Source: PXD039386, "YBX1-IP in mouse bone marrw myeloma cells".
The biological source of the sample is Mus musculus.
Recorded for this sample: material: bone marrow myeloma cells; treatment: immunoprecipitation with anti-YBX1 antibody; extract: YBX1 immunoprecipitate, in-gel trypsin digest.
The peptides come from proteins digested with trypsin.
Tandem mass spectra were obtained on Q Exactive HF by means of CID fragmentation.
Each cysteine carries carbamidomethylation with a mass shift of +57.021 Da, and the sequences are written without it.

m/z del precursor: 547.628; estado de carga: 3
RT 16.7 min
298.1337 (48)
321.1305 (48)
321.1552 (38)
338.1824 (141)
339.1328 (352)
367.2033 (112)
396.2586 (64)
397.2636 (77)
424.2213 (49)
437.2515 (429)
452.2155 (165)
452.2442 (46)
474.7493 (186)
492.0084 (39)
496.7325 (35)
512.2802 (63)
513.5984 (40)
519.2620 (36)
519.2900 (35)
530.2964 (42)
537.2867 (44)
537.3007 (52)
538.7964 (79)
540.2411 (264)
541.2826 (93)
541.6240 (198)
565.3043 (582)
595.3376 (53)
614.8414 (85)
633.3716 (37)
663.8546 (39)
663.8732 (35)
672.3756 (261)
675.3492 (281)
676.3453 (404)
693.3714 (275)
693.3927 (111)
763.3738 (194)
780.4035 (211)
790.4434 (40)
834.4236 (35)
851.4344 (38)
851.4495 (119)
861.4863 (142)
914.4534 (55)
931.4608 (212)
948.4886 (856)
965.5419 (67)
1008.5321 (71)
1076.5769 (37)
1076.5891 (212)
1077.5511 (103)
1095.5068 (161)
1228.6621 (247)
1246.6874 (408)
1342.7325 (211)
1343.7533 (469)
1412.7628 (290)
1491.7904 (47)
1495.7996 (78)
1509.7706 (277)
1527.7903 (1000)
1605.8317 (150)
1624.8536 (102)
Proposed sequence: IDS[-18.0106]PGLKPASQQVYR (0.50); ID[-18.0106]SPGLKPASQQVYR (0.40)
Same sequence; the site is what is uncertain.
Source protein: Zona occludens protein 1 (Tjp1, B9EHJ3) | Protein positions: 910-924 | Neutral mass: 1639.862 Da
Assigned peaks under the best match: 338.1824 [y2 +YR]; 437.2515 [y3 +V]; 693.3714 [y5 +QQ]; 780.4035 [y6 +S]; 851.4344 [y7 +A]; 948.4886 [y8 +P]; 474.7493 [y8++]; 1076.5891 [y9 +K]; 595.3376 [y10++ +L]; 1246.6874 [y11 +G]; 1343.7533 [y12 +P]; 672.3756 [y12++]; 1412.7628 [y13 +S[-18.0106]]; 1527.7903 [y14 +D]; 452.2155 [b5]; 565.3043 [b6 +L]; 693.3927 [b7 +K]; 790.4434 [b8 +P]; 861.4863 [b9 +A]; 1076.5769 [b11 +SQ]; 538.7964 [b11++]; 321.1552 [y2-NH3]; 676.3453 [y5-NH3]; 763.3738 [y6-NH3]; 834.4236 [y7-NH3]; 931.4608 [y8-NH3]; 614.8414 [y11-H2O++]; 663.8546 [y12-NH3++]; 1509.7706 [y14-H2O]; 424.2213 [a5]; 537.3007 [a6]; 541.6240 [prec-H2O+++]; 339.1328 [internal DS[-18.0106]PG]; 396.2586 [internal PGLK]